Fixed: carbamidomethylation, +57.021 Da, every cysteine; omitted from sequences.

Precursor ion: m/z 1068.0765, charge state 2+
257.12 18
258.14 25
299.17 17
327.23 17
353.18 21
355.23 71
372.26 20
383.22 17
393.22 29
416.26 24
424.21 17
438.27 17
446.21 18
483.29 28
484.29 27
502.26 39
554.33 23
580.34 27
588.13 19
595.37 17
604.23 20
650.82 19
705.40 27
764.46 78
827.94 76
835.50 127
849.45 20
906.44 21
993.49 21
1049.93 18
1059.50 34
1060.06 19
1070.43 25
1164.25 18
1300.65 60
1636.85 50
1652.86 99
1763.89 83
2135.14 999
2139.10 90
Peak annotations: 416.26 y4 | 1300.65 y12 | 650.82 y12(2+) | 1652.86 y16 | 355.23 b4 | 483.29 b5 | 580.34 b6 | 764.46 b8 | 835.50 b9 | 1763.89 y17-NH3 | 2135.14 precursor
Plausible peptides:
1) GALLQPLAAPMSDFHGLIGAR (90%)
Monoisotopic mass: 2134.1357 Da | Precursor mass error: +1.3 ppm | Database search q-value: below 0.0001 | Measured neutral mass: 2134.138 Da | Residues the ladder does not order: G1-L4, L7-A8, P10-L17, I18-R21

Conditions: Sampled organism(s): Caulobacter vibrioides NA1000. Recorded for this sample: strain: NA1000; material: whole cells. Digestion protease: trypsin. These spectra were measured on timsTOF Pro.